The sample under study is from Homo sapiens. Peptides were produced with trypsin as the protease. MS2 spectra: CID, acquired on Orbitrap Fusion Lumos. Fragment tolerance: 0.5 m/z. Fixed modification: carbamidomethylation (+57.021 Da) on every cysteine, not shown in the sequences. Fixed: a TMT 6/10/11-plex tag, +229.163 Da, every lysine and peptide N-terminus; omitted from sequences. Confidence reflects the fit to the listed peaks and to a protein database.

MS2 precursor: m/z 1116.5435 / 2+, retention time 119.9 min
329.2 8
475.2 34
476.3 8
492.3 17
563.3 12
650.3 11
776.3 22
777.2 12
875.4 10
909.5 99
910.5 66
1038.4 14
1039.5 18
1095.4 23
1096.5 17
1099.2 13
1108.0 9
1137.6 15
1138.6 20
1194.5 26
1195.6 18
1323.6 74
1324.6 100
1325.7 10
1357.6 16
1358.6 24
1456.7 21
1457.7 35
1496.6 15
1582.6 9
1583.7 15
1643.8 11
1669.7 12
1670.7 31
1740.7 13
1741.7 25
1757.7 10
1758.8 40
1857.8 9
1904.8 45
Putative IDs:
1) VYASSGDGEVYVWDVNSR [0.99]
PTMs: only the fixed ones
Calculated mass: 2231.0698 Da
Backbone bonds with an ion: 10 of 17
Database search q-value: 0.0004
Organism: Homo sapiens
Fragment ions:
475.2  y4
776.3  y6 +WD
875.4  y7 +V
1038.4  y8 +Y
1137.6  y9 +V
1323.6  y11 +GE
1582.6  y14 +SGD
1669.7  y15 +S
1740.7  y16 +A
329.2  b1 +V
492.3  b2 +Y
563.3  b3 +A
650.3  b4 +S
909.5  b7 +SGD
1095.4  b9 +GE
1194.5  b10 +V
1357.6  b11 +Y
1456.7  b12 +V
1757.7  b14 +WD
476.3  y4 iso1
777.2  y6 iso1
910.5  b7 iso1
1096.5  b9 iso1
1195.6  b10 iso1